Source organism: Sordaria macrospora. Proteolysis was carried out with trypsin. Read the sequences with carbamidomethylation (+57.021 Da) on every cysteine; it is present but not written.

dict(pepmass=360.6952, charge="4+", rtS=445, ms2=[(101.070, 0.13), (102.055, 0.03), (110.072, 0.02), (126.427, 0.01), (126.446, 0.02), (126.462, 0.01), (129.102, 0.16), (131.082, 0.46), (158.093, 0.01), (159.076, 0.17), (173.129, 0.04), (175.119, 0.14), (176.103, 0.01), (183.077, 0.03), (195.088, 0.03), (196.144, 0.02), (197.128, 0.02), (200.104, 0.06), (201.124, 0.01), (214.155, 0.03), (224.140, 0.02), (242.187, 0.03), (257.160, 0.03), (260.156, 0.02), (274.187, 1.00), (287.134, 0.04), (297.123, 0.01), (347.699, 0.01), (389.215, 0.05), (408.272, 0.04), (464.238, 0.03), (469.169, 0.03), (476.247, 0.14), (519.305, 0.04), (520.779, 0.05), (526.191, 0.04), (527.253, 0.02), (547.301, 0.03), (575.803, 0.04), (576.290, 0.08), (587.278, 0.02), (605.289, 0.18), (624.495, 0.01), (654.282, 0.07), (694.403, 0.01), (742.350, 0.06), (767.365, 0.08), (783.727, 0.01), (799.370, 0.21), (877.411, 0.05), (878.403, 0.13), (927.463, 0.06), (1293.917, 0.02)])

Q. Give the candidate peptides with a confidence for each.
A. LSAQLKGHESDVR [99%]

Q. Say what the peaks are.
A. 175.12 (y1); 274.19 (y2); 389.22 (y3); 476.25 (y4); 605.29 (y5); 742.35 (y6); 799.37 (y7); 927.46 (y8); 464.24 (y8++); 520.78 (y9++); 201.12 (b2); 158.09 (y1-NH3); 257.16 (y2-NH3); 587.28 (y5-H2O); 575.80 (y10-H2O++); 576.29 (y10-NH3++); 173.13 (a2); 131.08 (int SA-CO); 159.08 (int SA); 195.09 (int GH); 200.10 (int AQ); 242.19 (int LK); 287.13 (int SAQ); 469.17 (int HESD); 101.07 (Imm-Q); 102.06 (Imm-E); 110.07 (Imm-H)

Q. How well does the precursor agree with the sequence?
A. The theoretical value, m/z 360.6955, yields a relative error of -0.8 ppm.

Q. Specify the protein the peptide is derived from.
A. Uncharacterized protein (SMACR_01567, A0A8S9A1I9), residues 7 to 19.